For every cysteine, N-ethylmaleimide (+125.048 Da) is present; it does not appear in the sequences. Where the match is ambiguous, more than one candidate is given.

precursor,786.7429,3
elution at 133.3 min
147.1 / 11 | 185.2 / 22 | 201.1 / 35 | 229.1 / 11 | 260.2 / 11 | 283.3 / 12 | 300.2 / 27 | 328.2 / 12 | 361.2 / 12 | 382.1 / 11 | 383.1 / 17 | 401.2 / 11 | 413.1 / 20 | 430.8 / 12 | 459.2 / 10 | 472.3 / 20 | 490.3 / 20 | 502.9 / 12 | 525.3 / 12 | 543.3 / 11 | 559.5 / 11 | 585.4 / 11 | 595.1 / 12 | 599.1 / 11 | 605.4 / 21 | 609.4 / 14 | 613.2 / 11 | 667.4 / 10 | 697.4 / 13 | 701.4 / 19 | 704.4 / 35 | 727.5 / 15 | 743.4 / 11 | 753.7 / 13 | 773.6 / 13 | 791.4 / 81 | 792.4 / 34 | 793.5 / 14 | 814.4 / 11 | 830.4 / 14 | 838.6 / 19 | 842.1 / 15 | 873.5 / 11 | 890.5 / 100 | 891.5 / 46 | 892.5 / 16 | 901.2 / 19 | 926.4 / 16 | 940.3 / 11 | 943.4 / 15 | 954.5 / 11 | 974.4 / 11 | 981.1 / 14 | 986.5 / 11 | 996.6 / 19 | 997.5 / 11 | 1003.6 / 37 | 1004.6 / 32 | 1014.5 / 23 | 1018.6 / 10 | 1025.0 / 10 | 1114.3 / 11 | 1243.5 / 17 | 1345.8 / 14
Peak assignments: 147.1 -> y_1, 260.2 -> y_2, 361.2 -> y_3, 490.3 -> y_4, 605.4 -> y_5, 704.4 -> y_6, 791.4 -> y_7, 890.5 -> y_8, 1003.6 -> y_9, 229.1 -> b_2, 300.2 -> b_3, 585.4 -> b_6, 743.4 -> b_8, 943.4 -> b_10, 1014.5 -> b_11, 201.1 -> a_2, 472.3 -> y_4-H2O or b_10²⁺, 792.4 -> y_7 M+1, 891.5 -> y_8 M+1
Best candidate: IN(deam)ALTAASEAACLIVSVDETIK, 0.98
Modifications: deamidation on N2
Share of listed intensity explained: 47%
Measured neutral mass: 2357.207 Da
Order not shown by the fragments: I1-N2, L4-A6, A7-S8, E9-A10, C12-L13

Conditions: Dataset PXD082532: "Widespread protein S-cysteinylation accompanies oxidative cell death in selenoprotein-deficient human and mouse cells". Organisms in this study: Homo sapiens and Mus musculus. The digesting enzyme was trypsin. Acquisition details: instrument Orbitrap Fusion Lumos, fragmentation HCD. Fragments were measured at unit resolution, so match them within 0.5 m/z.